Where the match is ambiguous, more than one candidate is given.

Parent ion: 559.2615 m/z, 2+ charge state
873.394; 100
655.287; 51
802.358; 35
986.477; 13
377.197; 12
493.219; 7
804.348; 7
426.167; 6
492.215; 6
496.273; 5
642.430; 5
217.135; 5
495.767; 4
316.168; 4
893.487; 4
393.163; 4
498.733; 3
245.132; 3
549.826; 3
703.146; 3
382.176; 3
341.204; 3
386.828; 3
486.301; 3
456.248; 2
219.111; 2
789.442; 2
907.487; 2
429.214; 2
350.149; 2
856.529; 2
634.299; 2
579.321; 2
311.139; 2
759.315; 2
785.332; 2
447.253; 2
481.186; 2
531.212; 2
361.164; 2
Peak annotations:
  377.197 y3 +MAR
  655.287 y5 +YD
  802.358 y6 +F
  873.394 y7 +A
  986.477 y8 +I
  245.132 b2 +MI
  316.168 b3 +A
  785.332 y6-NH3
  217.135 a2
  219.111 internal-AF
  311.139 internal-FY
  382.176 internal-AFY
  426.167 internal-FYD
Call: MIAFYDMAR (confidence 0.99)
Molecular formula: C50H76N12O13S2; Theoretical neutral mass: 1116.5096 Da; Mass error: -1.1 ppm; Matched intensity: 73%; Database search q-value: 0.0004; Source protein: V-type proton ATPase catalytic subunit A (ATP6V1A, P38606); Residues: 544-552; Specificity: one end was not made by the enzyme; Stretches of unproven order: Y5-D6, M7-R9

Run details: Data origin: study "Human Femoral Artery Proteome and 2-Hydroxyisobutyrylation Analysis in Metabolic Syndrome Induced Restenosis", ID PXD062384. The analysed material came from Homo sapiens. The proteins had been digested by trypsin. The measurements were made on timsTOF Pro. The peak lists were processed by MaxQuant, which moves fragments of known charge to their 1+ m/z.